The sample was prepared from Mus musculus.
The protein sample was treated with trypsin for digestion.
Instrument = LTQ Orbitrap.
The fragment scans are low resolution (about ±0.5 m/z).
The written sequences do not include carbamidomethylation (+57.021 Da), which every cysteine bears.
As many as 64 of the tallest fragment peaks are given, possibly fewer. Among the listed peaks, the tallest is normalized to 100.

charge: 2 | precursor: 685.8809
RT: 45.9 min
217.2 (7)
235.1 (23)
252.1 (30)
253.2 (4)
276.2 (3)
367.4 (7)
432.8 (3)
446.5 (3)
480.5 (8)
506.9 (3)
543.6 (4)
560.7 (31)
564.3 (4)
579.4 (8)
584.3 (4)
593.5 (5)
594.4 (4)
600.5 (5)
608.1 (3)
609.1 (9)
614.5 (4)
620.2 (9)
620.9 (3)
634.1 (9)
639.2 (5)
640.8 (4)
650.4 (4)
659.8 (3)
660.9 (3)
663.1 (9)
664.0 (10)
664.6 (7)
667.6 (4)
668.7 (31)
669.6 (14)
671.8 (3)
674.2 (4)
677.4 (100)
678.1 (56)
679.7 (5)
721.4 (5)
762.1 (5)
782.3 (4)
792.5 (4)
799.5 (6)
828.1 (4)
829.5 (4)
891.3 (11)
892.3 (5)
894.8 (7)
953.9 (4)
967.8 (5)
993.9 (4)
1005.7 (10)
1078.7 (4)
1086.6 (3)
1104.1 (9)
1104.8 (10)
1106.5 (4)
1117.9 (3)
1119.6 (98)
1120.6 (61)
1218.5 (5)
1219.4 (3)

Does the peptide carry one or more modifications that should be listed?
The answer is yes: a heavy SILAC label on K12.

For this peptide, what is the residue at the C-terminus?
K, that is, lysine.

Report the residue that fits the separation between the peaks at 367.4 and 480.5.
They sit 113.1 apart, and that matches leucine or isoleucine (L/I) (residue mass 113.1).

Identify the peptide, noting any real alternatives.
1) NHPQMIAVLVDK(+6.02) 0.99

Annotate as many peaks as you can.
y_3+ at 367.4; y_4+ at 480.5; y_5+ at 579.4; y_6+ at 650.4; y_10+ at 1119.6; y_10++ at 560.7; b_2+ at 252.1; b_6+ at 721.4; b_7+ at 792.5; b_8+ at 891.3; y_9-NH3+ at 1005.7; y_11-H2O++ at 620.2; b_2-NH3+ at 235.1; b_10-NH3+ at 1086.6; b_8+ isotope at 892.3; y_10+ isotope at 1120.6

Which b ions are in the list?
b2, b6, b7 and b8.

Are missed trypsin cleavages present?
No, none.